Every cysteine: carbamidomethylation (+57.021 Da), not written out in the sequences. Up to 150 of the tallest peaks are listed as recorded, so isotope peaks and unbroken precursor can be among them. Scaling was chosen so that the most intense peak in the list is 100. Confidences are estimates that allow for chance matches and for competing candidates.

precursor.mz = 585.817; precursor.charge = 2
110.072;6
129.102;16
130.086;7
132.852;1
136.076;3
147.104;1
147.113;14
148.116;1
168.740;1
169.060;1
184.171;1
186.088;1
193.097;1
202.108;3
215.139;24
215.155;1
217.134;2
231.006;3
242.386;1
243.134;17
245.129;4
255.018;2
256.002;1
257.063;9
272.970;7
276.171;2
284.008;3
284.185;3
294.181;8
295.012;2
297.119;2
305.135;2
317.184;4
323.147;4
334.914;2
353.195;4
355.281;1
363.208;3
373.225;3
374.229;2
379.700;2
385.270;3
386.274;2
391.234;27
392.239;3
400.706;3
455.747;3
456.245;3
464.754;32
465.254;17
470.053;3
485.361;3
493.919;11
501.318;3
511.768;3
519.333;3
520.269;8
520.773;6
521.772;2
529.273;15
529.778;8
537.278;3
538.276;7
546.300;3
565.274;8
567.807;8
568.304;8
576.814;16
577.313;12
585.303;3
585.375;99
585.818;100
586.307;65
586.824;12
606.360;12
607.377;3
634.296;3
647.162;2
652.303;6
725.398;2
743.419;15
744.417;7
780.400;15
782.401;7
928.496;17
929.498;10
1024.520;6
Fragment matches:
* 110.07 = imm. H
* 129.10 = y1-H2O
* 130.09 = y1-NH3
* 147.11 = y1
* 148.12 = y1 isotope
* 186.09 = int GQ
* 215.14 = a2
* 217.13 = int PF-CO
* 243.13 = b2
* 245.13 = int PF
* 276.17 = y2-H2O
* 294.18 = y2
* 323.15 = int GQH
* 353.20 = int HSK
* 363.21 = y6-H2O 2+
* 373.23 = y3-H2O
* 391.23 = y3
* 392.24 = y3 isotope
* 455.75 = y8-H2O 2+
* 456.25 = y8-NH3 2+
* 464.75 = y8 2+
* 465.25 = y8 2+ isotope
* 501.32 = y4-H2O
* 519.33 = y4
* 520.27 = y9-H2O 2+
* 520.77 = y9-H2O 2+ isotope
* 529.27 = y9 2+
* 529.78 = y9 2+ isotope
* 537.28 = a5
* 565.27 = b5
* 576.81 = precursor-H2O 2+
* 577.31 = precursor-H2O 2+ isotope
* 585.82 = precursor 2+
* 606.36 = y5
* 634.30 = b6-H2O
* 652.30 = b6
* 743.42 = y6
* 744.42 = y6 isotope
* 780.40 = b7
* 928.50 = y8
* 929.50 = y8 isotope
* 1024.52 = b9
Sequence: LEGQHSKPFK 99%
Modifications: none
Intensity explained: 61%
Backbone bonds with an ion: 8 of 9
Protein: Serine/threonine-protein kinase 25 (STK25, O00506)
Protein positions: 235-244
Taxon: Homo sapiens
Residues whose order the peaks leave open: G3-Q4

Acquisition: Taxon: Homo sapiens. Which fragmentation method? HCD.